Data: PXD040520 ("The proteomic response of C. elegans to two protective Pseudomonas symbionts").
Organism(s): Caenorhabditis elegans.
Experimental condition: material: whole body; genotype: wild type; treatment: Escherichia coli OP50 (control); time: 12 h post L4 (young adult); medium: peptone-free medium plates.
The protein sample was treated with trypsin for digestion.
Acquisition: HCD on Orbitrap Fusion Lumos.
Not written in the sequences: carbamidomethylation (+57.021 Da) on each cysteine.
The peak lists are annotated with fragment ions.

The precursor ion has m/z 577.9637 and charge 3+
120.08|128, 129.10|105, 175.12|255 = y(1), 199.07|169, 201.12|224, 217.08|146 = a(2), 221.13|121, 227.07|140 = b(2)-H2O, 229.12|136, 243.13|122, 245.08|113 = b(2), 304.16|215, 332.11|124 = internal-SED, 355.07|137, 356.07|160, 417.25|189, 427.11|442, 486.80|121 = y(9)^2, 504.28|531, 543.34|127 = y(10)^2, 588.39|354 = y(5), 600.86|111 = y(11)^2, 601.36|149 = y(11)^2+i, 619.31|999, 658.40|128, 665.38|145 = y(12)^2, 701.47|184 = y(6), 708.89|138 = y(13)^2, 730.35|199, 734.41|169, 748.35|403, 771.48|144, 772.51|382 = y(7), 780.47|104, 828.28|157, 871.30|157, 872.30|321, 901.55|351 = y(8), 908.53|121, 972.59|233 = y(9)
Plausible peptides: {"EDASEDLAEAITAIKR": "high"}
PTMs: none; Molecular formula: C72H122N20O29; Error: +0.4 ppm; Bonds covered: 11 of 15; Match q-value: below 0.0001; Measured neutral mass: 1730.869 Da; Order not shown by the fragments: E1-D2, T12-K15